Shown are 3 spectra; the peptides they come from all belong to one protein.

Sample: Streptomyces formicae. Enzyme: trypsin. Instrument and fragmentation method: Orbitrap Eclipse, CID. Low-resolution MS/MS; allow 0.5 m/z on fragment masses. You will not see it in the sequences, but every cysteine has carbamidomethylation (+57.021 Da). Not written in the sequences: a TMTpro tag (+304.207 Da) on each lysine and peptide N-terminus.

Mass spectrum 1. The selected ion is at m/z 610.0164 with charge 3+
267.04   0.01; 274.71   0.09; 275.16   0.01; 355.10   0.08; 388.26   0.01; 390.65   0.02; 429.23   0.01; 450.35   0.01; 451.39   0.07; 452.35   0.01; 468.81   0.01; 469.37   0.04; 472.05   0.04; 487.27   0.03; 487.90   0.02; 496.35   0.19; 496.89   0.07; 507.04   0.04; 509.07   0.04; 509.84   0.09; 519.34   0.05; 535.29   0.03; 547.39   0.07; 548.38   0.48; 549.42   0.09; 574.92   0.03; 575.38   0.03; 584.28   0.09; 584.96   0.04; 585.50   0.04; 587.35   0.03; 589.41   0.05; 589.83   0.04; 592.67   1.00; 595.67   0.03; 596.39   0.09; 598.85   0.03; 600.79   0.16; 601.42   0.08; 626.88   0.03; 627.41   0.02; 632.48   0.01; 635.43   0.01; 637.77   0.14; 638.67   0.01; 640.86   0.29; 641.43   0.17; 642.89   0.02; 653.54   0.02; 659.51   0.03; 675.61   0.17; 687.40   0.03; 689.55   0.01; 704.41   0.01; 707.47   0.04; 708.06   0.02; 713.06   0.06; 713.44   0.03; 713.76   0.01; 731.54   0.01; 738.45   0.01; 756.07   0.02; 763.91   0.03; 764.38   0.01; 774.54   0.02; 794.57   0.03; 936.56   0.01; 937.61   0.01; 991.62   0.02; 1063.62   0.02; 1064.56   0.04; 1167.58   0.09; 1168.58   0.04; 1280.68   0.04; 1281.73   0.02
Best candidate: QIIDYDDIPK, 0.99
Peak labels: y2 = 548.38; b8^2+ = 640.86; b7 = 1167.58; y2^2+ = 274.71; y2 isotope = 549.42; b7^2+ = 584.28; y1 = 451.39; b5^2+ = 469.37; b8 = 1280.68; b7 isotope = 1168.58; b3 = 659.51; b7-H2O^2+ = 575.38; b4 = 774.54; b8 isotope = 1281.73; y1 isotope = 452.35

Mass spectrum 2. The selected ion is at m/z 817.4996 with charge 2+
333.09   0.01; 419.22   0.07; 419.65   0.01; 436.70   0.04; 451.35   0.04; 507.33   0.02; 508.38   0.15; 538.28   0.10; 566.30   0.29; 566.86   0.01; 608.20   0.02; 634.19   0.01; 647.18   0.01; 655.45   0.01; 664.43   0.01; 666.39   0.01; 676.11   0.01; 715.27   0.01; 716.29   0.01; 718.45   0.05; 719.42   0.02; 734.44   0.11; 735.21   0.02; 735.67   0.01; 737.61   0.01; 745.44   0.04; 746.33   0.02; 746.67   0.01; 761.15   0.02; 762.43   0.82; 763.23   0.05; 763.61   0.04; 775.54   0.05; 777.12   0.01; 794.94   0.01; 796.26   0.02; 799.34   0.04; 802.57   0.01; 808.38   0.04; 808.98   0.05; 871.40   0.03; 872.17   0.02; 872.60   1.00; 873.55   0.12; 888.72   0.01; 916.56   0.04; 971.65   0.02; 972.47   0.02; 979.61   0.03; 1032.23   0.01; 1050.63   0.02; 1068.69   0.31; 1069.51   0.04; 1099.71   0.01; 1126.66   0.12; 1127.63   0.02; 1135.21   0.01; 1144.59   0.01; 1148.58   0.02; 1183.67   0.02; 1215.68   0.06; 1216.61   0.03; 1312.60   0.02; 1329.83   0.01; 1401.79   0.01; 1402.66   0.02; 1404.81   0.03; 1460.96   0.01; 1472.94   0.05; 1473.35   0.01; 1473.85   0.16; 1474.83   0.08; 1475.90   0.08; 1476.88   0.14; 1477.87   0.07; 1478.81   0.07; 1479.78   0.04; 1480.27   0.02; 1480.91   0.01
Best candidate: NFPVPGPIGK, 0.99
Peak labels: y6 = 872.60; b4 = 762.43; y8 = 1068.69; b2 = 566.30; y2 = 508.38; b8 = 1126.66; y6 isotope = 873.55; a4 = 734.44; a2 = 538.28; b1 = 419.22; y9 = 1215.68; y5 = 775.54; y4 = 718.45; b4 isotope = 763.23; b6 = 916.56; y1 = 451.35; b4-NH3 = 745.44; y8 isotope = 1069.51; y6^2+ = 436.70; y9 isotope = 1216.61; y7 = 971.65; b9 = 1183.67; y4 isotope = 719.42; y7 isotope = 972.47; b8 isotope = 1127.63; b4-NH3 isotope = 746.33

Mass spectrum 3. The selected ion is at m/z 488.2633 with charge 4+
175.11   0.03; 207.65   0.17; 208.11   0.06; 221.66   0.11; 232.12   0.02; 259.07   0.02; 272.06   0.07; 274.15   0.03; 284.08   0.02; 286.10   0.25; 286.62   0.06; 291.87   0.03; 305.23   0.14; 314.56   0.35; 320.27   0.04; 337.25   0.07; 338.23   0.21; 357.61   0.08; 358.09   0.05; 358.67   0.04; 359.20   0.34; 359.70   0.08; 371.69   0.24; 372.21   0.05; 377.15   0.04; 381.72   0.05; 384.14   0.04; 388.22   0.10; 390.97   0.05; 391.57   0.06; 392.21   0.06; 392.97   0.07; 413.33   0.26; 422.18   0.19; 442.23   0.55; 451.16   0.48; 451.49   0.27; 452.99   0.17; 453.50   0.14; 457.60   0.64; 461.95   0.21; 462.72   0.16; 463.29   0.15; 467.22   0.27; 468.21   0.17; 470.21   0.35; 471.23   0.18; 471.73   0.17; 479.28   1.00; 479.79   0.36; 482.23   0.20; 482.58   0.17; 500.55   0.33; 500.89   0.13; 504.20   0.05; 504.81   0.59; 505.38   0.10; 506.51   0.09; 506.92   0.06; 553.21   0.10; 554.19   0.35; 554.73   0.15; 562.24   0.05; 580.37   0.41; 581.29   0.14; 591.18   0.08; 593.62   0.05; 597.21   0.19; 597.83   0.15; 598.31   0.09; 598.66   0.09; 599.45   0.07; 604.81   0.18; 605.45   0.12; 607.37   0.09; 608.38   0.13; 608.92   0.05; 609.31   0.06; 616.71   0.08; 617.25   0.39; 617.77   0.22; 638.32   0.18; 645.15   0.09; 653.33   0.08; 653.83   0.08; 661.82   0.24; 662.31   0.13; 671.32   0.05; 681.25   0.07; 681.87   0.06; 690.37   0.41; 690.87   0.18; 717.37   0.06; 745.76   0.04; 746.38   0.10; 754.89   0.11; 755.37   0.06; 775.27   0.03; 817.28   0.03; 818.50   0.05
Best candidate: HEGNTVYQHEK, 0.99
Peak labels: b9^3+ = 457.60; y5^2+ = 504.81; b1 = 442.23; y1 = 451.16; y2 = 580.37; y9^2+ = 690.37; b8^2+ = 617.25; b3^2+ = 314.56; y6^2+ = 554.19; y3^2+ = 359.20; b2^2+ = 286.10; b4^2+ = 371.69; y8^2+ = 661.82; b5^2+ = 422.18; y7^2+ = 604.81; b6^2+ = 471.73; y2 isotope = 581.29; b1^2+ = 221.66; y10^2+ = 754.89; b7^2+ or b2-H2O = 553.21; y3 = 717.37

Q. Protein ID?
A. Multimodular transpeptidase-transglycosylase (KY5_4042c, A0A291QB82).

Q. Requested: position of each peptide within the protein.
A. QIIDYDDIPK (199-208), HEGNTVYQHEK (675-685), NFPVPGPIGK (801-810).

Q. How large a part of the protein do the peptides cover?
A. 3%, that is 31 of 915 residues.